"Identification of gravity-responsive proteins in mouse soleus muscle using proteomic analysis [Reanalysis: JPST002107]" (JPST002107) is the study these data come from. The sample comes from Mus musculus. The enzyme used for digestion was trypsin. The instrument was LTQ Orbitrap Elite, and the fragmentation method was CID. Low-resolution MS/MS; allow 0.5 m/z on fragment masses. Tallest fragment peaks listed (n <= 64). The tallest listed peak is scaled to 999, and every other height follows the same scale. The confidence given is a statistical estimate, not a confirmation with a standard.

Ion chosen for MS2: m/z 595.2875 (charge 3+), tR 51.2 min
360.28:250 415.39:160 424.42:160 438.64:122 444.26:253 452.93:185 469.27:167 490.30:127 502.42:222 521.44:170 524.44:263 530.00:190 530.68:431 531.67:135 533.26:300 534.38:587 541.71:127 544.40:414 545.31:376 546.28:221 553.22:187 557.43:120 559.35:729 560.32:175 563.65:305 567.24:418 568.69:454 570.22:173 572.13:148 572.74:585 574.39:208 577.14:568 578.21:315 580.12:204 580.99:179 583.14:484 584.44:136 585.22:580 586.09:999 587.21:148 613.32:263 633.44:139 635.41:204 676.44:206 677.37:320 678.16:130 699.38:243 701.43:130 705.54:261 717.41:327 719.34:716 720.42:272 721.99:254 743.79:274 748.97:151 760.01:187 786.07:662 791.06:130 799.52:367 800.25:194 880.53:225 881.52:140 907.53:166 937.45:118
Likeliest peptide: GEM(+57.02)KITYGQC(+57.02)GDVLR (outside chance) / GEMK(+57.02)ITYGQC(+57.02)GDVLR (outside chance) / (+57.02)-GEMKITYGQC(+57.02)GDVLR (outside chance) / GE(+57.02)MKITYGQC(+57.02)GDVLR (outside chance)
Ion assignments (best match): y5+ at 559.35, y6+ at 719.34, y9++ at 534.38, y10++ at 585.22, y13++ at 799.52, b6+ at 717.41, b9++ at 533.26, y6+ iso1 at 720.42, b10++ at 613.32, y12++ at 705.54, b12++ or b6-H2O+ at 699.38, b7+ at 880.53, y4+ at 502.42, y8++ at 452.93, y5+ iso1 at 560.32, b8++ at 469.27, y7++ at 424.42, b13++ at 748.97, b7+ iso1 at 881.52, b8+ at 937.45